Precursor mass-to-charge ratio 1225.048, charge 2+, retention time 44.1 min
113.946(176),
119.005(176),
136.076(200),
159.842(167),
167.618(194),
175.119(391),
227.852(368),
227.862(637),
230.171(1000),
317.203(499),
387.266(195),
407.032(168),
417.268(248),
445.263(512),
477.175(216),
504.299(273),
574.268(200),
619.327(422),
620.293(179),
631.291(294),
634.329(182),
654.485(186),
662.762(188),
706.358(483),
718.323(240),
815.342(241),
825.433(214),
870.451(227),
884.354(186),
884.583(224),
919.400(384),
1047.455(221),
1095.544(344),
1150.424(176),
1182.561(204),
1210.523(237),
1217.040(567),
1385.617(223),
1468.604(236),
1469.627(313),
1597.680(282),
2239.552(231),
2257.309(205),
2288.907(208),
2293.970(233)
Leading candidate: (tmt)-SQSSSFQNSGYQSNSGGGGGGGGR [almost certain, 99%]
PTMs: a TMT 6/10/11-plex tag on the N-terminus
Monoisotopic mass: 2448.0853 Da
Intensity explained: 50%
Protein's organism: Drosophila melanogaster
Residues the ladder does not order: F6-Q7, N8-S9, S13-N14
Assigned peaks: imm(Y) (136.076), y1 (175.119), intact tag (230.171), b1 (317.203), a2 (417.268), b2 (445.263), a3 (504.299), y8 (574.268), b4 (619.327), y9 (631.291), b5 (706.358), y10 (718.323), y11-NH3 (815.342), y12 (919.400), y13 (1047.455), b9 (1182.561), y14 (1210.523), b11-NH3 (1385.617), y17 (1468.604)

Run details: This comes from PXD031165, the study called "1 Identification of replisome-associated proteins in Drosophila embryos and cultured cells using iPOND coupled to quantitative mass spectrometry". The sample originates from Drosophila melanogaster. For digestion, trypsin was used. Fragmented by HCD.